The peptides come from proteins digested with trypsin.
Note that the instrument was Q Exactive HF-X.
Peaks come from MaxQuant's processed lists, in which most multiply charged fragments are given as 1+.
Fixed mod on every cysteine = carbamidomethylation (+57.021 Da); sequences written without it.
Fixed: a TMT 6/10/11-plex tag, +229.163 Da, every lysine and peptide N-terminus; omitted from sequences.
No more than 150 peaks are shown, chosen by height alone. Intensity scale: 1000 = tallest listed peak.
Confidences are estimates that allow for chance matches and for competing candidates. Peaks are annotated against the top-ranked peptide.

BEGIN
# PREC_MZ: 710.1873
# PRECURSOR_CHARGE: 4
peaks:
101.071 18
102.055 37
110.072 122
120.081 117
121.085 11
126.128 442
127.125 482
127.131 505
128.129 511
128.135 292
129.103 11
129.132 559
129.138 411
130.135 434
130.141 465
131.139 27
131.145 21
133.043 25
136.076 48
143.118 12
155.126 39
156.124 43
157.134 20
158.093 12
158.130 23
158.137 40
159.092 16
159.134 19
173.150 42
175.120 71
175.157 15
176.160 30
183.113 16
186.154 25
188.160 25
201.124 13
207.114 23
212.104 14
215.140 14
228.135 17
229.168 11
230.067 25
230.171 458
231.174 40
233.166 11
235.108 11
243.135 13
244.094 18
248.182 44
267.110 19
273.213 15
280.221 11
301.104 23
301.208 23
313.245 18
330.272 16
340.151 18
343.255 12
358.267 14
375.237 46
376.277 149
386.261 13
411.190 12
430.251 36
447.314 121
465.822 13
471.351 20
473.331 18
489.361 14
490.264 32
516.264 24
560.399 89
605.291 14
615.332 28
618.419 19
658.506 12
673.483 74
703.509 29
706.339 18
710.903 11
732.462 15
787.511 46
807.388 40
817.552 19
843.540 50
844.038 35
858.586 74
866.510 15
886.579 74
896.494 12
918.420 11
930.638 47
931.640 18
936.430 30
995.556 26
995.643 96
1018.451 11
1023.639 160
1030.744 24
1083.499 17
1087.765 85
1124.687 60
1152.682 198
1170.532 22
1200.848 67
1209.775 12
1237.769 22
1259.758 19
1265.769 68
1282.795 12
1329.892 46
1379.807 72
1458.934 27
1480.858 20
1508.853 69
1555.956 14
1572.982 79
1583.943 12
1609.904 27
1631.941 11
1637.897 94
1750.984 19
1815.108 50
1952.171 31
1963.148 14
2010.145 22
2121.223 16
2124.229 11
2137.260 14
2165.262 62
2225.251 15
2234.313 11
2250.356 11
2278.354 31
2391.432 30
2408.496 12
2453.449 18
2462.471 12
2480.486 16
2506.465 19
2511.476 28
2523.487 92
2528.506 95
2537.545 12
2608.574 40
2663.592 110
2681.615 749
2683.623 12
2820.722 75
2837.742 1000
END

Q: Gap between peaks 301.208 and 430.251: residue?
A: Observed 129.043, residue mass 129.043, matched to glutamate (E).

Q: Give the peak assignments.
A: 376.277 y1 +K, 447.314 y2 +A, 560.399 y3 +L, 673.483 y4 +L, 1030.744 y5 +K, 1087.765 y6 +G, 1200.848 y7 +I, 1329.892 y8 +E, 1458.934 y9 +E, 1572.982 y10 +N, 843.540 y11++ +L, 1815.108 y12 +E, 1952.171 y13 +H, 2408.496 y15 +KV, 2537.545 y16 +E, 301.208 b1 +A, 430.251 b2 +E, 787.511 b3 +K, 886.579 b4 +V, 1023.639 b5 +H, 1152.682 b6 +E, 1265.769 b7 +L, 1379.807 b8 +N, 1508.853 b9 +E, 1637.897 b10 +E, 1750.984 b11 +I, 2165.262 b13 +GK, 2278.354 b14 +L, 2391.432 b15 +L, 2462.471 b16 +A, 358.267 y1-H2O, 1555.956 y10-NH3, 273.213 a1, 858.586 a4, 995.643 a5, 1124.687 a6, 1237.769 a7, 1480.858 a9, 1609.904 a10, 2137.260 a13, 2250.356 a14, 2837.742 precursor, 102.055 imm E, 110.072 imm H, 230.171 tag ion, 126.128 tag reporter, 127.125 tag reporter, 127.131 tag reporter, 128.129 tag reporter, 128.135 tag reporter, 129.132 tag reporter, 129.138 tag reporter, 130.135 tag reporter, 130.141 tag reporter, 131.139 tag reporter, 131.145 tag reporter, 231.174 tag ion M+1, 844.038 y11++ M+1

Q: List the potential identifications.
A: AEKVHELNEEIGKLLAK
Reliability: 99%